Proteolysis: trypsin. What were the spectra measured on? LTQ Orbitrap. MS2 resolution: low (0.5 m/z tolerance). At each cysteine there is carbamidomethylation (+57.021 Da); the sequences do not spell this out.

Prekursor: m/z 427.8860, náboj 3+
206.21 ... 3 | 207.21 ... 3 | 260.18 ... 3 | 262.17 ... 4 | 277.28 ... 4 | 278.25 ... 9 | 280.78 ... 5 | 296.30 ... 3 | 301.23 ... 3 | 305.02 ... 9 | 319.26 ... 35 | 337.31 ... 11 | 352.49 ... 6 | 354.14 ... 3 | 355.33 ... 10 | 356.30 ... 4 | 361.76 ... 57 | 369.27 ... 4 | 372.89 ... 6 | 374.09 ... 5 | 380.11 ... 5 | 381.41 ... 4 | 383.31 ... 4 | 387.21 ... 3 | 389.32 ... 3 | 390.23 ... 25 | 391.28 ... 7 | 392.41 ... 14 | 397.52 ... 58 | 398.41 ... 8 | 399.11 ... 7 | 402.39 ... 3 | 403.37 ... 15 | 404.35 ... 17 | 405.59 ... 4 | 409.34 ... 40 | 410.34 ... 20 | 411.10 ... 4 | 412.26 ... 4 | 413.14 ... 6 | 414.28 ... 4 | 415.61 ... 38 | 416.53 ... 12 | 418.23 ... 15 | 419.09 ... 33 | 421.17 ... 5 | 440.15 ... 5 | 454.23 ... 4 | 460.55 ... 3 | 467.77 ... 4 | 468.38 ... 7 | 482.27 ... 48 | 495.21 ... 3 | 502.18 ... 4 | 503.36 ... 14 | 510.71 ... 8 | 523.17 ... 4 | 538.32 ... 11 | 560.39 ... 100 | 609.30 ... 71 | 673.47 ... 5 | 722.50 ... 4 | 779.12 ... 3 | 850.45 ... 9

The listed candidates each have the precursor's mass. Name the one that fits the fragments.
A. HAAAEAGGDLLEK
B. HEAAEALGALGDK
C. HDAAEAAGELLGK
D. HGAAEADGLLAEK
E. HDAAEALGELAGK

B.

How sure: 99%
Peaks accounted for:
560.39  y6
609.30  b6
361.76  b7^2
482.27  b10^2
409.34  b4
319.26  y3
390.23  b8^2
503.36  y5
337.31  y7^2
538.32  b5
850.45  b9
305.02  b6^2
372.89  y8^2
673.47  y7
280.78  y6^2
722.50  b7
262.17  y2
301.23  y3-18